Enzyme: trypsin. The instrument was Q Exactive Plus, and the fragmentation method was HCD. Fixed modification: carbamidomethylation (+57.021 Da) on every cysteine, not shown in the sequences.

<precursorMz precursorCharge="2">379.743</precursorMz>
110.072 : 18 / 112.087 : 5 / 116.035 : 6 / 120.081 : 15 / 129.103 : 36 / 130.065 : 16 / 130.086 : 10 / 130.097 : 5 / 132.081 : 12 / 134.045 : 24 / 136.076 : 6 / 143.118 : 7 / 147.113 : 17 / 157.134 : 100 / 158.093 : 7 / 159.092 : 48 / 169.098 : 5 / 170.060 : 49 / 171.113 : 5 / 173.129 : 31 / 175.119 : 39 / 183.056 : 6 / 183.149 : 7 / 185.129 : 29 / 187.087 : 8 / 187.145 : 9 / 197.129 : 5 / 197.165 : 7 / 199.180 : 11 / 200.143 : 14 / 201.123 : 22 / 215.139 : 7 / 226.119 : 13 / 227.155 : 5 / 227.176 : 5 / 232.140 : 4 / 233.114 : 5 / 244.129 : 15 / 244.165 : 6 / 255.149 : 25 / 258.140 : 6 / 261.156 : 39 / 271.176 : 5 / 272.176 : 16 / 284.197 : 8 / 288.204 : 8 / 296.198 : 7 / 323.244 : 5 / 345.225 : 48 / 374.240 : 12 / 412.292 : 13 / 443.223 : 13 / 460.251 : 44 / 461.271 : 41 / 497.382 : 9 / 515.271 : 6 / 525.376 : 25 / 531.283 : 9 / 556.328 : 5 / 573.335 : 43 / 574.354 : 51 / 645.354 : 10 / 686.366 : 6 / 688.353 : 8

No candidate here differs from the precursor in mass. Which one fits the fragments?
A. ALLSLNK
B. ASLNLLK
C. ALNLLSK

A - ALLSLNK.

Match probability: 0.95
Matched peaks: 129.103 [y1-H2O], 130.086 [y1-NH3], 147.113 [y1], 157.134 [a2], 185.129 [b2], 244.129 [y2-NH3], 261.156 [y2], 374.240 [y3], 461.271 [y4], 574.354 [y5]